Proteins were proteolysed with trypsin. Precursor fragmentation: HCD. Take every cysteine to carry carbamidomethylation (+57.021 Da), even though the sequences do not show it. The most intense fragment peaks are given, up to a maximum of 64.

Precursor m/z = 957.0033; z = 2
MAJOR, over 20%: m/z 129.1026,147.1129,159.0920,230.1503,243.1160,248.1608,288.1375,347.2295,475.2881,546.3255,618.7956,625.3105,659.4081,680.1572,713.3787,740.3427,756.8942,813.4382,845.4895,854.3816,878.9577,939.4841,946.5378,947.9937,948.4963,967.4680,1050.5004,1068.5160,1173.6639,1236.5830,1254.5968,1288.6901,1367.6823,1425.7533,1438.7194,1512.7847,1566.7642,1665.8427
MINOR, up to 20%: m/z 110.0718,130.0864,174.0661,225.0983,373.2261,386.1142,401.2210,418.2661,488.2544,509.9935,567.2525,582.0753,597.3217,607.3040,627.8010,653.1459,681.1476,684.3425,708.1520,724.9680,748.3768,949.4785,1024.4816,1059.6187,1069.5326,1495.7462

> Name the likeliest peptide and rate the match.
GVMLSHDNITWIAGAVTK (very high, 99%)

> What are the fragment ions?
H immonium (110.07); a2 (129.10); y1-NH3 (130.09); y1 (147.11); W immonium (159.09); SH internal (225.10); y2-H2O (230.15); y2 (248.16); b3 (288.14); y3 (347.23); a4 (373.23); b4 (401.22); y4 (418.27); y5 (475.29); b5 (488.25); y6 (546.33); a6 (597.32); b6-H2O (607.30); b11-H2O++ (618.80); b6 (625.31); b11++ (627.80); y7 (659.41); b12++ (684.34); y13++ (713.38); b7 (740.34); b14++ (748.38); y14++ (756.89); y15++ (813.44); y8 (845.49); b8 (854.38); y16++ (878.96); y9 (946.54); p-H2O++ (947.99); p-NH3++ (948.50); b9 (967.47); b10-H2O (1050.50); y10 (1059.62); b10 (1068.52); y11 (1173.66); b11-H2O (1236.58); b11 (1254.60); y12 (1288.69); b12 (1367.68); y13 (1425.75); b13 (1438.72); b14 (1495.75); y14 (1512.78); b15 (1566.76); b16 (1665.84)

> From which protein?
Long-chain-fatty-acid--CoA ligase ACSBG2 (ACSBG2, Q5FVE4), residues 239 to 256.

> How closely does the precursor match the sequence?
Using the theoretical m/z of 957.0011, one obtains an error of +2.3 ppm.